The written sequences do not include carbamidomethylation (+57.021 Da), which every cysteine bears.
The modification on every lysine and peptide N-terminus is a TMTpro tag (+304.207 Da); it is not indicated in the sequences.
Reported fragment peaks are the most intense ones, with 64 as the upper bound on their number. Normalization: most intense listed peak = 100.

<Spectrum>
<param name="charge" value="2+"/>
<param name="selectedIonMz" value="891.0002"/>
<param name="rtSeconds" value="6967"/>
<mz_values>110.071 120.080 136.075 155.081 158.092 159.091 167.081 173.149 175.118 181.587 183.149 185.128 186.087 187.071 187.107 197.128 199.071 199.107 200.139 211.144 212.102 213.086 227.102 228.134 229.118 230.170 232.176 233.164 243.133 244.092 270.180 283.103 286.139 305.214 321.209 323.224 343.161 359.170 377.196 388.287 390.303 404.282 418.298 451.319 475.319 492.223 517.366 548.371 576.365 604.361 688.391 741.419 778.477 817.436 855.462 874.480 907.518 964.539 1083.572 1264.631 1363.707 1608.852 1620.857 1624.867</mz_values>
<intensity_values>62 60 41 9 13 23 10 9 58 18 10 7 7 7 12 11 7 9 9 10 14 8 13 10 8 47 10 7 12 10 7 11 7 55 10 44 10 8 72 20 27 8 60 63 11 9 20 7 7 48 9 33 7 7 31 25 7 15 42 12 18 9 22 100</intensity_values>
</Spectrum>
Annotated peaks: y1 (175.12) | y3 (377.20) | y4 (492.22) | y8 (874.48) | y11 (1264.63) | y12 (1363.71) | b1 (418.30) | b2 (517.37) | b4 (778.48) | b5 (907.52) | b6 (964.54) | y1-NH3 (158.09) | a1 (390.30) | internal GVL (270.18) | internal EGV (286.14) | immonium F (120.08) | tag ion (305.21)
Top hit: LVFNEGVLIDAMR
Confidence: confident
Runners-up: nothing close
Modifications: only the fixed ones
Molecular formula: C74[13C]7H134N18[15N]2O22S
Precursor error: -1.1 ppm
Explained intensity: 35%
Bond coverage: 8 of 12
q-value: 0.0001
Protein: Midasin (Mdn1, A2ANY6)
Protein positions: 1127-1139
Precursor neutral mass: 1779.986 Da
Residues whose order the peaks leave open: F3-N4, V7-I9, A11-M12

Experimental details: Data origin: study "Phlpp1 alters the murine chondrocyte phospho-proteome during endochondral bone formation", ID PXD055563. In terms of species, the sample is from Mus musculus. Recorded for this sample: material: chondrocytes; extract: total protein (unenriched); fraction: 12. Digestion protease: trypsin. Spectrometer: Orbitrap Fusion Lumos.